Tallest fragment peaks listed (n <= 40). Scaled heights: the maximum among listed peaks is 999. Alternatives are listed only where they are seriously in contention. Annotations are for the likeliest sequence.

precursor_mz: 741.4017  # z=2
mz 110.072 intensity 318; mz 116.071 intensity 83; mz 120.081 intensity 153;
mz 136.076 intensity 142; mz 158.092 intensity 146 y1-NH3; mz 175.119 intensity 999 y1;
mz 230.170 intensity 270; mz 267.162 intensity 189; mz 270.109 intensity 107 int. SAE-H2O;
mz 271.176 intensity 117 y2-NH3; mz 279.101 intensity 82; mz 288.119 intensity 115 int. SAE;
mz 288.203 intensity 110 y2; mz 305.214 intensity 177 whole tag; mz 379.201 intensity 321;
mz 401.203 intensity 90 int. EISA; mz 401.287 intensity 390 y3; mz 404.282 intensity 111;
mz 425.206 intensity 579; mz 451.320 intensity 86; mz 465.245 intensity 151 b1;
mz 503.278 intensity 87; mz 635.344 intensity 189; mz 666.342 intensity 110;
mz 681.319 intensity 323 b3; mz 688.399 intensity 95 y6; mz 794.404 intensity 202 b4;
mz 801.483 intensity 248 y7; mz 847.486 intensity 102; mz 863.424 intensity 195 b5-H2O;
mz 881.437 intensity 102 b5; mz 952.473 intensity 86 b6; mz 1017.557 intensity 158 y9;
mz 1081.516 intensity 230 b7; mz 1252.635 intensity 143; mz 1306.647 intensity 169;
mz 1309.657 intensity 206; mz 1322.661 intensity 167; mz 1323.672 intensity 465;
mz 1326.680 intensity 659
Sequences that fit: {"(tmtpro)-C(cam)SEISAELIR": "near certain"}
Modified residues: a TMTpro tag on the N-terminus and carbamidomethylation on C1; Chemical formula: C56[13C]7H109N15[15N]2O21S; Explained intensity: 47%; Bonds covered: 8 of 9; Organism: Homo sapiens; Neutral mass: 1480.789 Da; Stretches of unproven order: S2-E3

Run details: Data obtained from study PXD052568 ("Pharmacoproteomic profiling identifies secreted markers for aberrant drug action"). The sample was sourced from Homo sapiens. Recorded for this sample: strain: HepaRG. Peptides were generated by digestion with trypsin.